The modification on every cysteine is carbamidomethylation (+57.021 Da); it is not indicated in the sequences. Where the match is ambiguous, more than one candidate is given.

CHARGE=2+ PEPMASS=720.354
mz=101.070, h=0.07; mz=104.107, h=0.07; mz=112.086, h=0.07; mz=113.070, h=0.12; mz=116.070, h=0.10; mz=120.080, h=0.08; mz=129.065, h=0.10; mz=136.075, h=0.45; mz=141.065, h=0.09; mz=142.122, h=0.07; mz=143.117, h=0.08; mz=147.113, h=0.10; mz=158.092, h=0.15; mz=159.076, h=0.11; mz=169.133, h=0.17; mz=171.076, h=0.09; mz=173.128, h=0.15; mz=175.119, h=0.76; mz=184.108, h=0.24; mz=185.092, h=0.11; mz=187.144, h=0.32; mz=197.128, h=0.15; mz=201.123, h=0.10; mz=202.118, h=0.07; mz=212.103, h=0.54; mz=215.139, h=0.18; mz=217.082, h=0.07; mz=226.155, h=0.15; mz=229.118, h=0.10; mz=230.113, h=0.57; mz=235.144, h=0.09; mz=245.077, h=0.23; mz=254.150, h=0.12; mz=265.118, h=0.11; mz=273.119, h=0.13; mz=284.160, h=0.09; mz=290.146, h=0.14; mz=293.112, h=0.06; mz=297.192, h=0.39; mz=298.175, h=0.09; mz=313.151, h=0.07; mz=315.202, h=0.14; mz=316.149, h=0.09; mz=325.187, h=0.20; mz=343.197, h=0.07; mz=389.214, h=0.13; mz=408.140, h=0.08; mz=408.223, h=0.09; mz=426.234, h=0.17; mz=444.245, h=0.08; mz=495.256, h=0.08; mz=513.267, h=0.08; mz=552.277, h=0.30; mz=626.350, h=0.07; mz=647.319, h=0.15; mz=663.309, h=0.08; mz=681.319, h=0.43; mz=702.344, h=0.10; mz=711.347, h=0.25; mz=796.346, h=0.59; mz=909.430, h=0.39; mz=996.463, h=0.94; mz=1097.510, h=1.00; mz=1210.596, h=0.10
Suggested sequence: AGTLTSLDEYVDR - 99%
Theoretical neutral mass: 1438.6940 Da
Share of listed intensity explained: 80%
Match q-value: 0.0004
Stretches of unproven order: A1-G2
Annotation:
175.119 y1
290.146 y2
389.214 y3
552.277 y4
681.319 y5
796.346 y6
909.430 y7
996.463 y8
1097.510 y9
1210.596 y10
129.065 b2
230.113 b3
343.197 b4
444.245 b5
158.092 y1-NH3
273.119 y2-NH3
663.309 y5-H2O
647.319 y11-H2O 2+
212.103 b3-H2O
325.187 b4-H2O
426.234 b5-H2O
513.267 b6-H2O
626.350 b7-H2O
101.070 a2
202.118 a3
315.202 a4
711.347 parent-H2O 2+
141.065 GT-H2O internal
159.076 GT internal
173.128 SL-CO internal
187.144 TL-CO internal
197.128 TL-H2O internal
201.123 SL internal
215.139 TL internal
217.082 DE-CO internal
229.118 LD internal
245.077 DE internal
265.118 EY-CO internal
293.112 EY internal
316.149 SLD internal
408.140 DEY internal
112.086 immonium R-NH3
136.075 immonium Y

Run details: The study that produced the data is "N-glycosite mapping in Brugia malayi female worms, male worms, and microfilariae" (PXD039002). The sample is from Brugia malayi. Conditions of this sample: material: microfilariae; time: microfilariae; treatment: PNGase F deglycosylation in 18O water; extract: total tryptic peptides (no enrichment). Digest: trypsin. Mass spectrometer Q Exactive, fragmentation HCD.